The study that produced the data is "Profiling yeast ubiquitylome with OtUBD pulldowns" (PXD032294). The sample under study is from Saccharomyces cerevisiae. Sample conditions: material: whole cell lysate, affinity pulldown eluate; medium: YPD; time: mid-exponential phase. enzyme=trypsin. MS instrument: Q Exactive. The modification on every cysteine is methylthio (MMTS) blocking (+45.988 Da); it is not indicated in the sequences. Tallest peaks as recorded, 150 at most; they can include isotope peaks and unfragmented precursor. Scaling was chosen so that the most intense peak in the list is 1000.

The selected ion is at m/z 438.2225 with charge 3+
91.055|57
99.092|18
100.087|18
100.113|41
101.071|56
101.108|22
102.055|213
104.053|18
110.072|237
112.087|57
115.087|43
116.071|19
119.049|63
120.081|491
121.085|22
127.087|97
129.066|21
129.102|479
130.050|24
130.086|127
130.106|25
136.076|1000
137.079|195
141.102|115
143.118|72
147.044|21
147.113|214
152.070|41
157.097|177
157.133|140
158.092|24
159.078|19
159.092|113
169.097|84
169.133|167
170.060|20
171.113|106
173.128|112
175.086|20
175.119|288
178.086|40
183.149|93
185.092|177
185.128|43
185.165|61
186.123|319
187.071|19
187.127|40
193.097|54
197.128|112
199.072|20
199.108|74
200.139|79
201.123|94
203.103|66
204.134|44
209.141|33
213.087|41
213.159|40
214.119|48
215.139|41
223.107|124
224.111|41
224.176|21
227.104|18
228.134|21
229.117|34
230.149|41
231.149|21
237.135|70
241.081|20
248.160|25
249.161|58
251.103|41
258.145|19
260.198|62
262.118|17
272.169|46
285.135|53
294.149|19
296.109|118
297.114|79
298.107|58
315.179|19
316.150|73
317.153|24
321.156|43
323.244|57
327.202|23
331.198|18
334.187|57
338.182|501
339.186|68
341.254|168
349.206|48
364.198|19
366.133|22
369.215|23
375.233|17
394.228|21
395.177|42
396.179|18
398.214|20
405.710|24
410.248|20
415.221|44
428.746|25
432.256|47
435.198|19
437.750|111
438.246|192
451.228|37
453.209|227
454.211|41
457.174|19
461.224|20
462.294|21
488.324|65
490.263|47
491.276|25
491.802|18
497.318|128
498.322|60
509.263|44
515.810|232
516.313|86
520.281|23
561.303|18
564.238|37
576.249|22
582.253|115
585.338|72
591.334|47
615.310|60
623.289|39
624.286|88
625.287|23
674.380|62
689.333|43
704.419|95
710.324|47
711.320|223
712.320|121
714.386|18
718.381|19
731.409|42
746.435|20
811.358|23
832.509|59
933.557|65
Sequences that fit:
- KLVFNEEDYR - 0.99
PTMs: none | Calculated mass: 1311.6459 Da | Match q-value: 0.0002 | Protein's organism: Saccharomyces cerevisiae
Fragment matches: 101.108 a1, 102.055 immonium E, 112.087 immonium R-NH3, 120.081 immonium F, 121.085 immonium F M+1, 136.076 immonium Y, 137.079 immonium Y M+1, 158.092 y1-NH3, 175.119 y1, 224.176 b2-H2O, 321.156 y2-NH3, 323.244 b3-H2O, 338.182 y2, 339.186 y2 M+1, 341.254 b3, 435.198 y3-H2O, 453.209 y3, 454.211 y3 M+1, 488.324 b4, 564.238 y4-H2O, 582.253 y4, 585.338 b5-NH3, 714.386 b6-NH3, 731.409 b6